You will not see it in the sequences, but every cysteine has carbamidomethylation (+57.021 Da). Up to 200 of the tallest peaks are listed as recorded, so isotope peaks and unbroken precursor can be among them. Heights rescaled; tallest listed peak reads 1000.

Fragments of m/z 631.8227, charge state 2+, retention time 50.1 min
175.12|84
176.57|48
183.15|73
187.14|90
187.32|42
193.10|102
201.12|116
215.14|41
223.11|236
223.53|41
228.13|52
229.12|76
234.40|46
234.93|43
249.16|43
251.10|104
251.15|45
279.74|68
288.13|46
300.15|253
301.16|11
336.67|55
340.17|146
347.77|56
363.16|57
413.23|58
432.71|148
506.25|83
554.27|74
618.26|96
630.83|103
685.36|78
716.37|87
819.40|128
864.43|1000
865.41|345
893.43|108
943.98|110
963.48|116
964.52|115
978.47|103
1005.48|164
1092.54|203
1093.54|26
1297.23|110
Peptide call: AVEVPEQTAYR
Certainty: good, 90%
PTMs: none; Elemental formula: C55H87N15O19; Theoretical neutral mass: 1261.6303 Da; Cleavages seen: 4 of 10; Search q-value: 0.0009; Protein match: Large ribosomal subunit protein eL13 (RPL13, O59931); Location: 160-170; Species: Candida albicans; Observed mass: 1261.631 Da; Residues the ladder does not order: A1-V2, P5-Y10
Marked peaks: 175.12 (y1), 300.15 (b3), 301.16 (b3 isotope), 432.71 (y7++), 864.43 (y7), 963.48 (y8), 1092.54 (y9), 1093.54 (y9 isotope)

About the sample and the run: The specimen is from Candida albicans. The sample: strain: T0; genotype: wild type; material: cells; medium: YPD; time: exponential phase (OD 1.0-1.5). enzyme=trypsin. Source instrument: Q Exactive.